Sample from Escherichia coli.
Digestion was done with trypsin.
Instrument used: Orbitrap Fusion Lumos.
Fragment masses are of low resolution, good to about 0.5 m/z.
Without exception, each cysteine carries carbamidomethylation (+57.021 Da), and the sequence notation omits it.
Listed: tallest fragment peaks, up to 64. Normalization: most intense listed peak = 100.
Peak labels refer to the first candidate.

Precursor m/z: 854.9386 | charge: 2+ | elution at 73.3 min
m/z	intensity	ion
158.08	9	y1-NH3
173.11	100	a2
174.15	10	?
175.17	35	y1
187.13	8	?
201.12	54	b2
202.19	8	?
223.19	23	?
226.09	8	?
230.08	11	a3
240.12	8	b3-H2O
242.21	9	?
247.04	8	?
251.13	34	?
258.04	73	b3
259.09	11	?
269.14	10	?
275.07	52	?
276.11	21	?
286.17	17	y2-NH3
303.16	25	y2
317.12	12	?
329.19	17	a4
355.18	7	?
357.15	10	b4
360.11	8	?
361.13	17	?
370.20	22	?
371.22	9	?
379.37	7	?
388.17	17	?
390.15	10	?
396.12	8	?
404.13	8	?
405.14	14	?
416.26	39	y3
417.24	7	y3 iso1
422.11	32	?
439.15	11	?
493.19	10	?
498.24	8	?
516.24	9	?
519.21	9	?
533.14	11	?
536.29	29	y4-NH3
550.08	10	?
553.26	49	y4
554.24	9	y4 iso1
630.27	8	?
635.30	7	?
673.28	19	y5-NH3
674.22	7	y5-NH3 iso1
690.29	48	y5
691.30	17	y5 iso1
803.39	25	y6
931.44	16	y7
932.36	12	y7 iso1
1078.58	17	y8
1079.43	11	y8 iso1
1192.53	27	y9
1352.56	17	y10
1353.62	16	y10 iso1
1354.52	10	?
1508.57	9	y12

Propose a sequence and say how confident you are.
SIGVCNFQIHHLQR
ID confidence: 0.99
Not ruled out: nothing close

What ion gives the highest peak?
At m/z 173.11: a2, corresponding to the first 2 residues (SI), charge 1+, minus CO.

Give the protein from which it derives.
Methylglyoxal reductase DkgA (dkgA, Q8XBT6), residues 134 to 147.

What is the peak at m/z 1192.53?
mz=1192.53; ion=y9; description=the last 9 residues (NFQIHHLQR), charge 1+

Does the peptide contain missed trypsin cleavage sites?
No site was missed.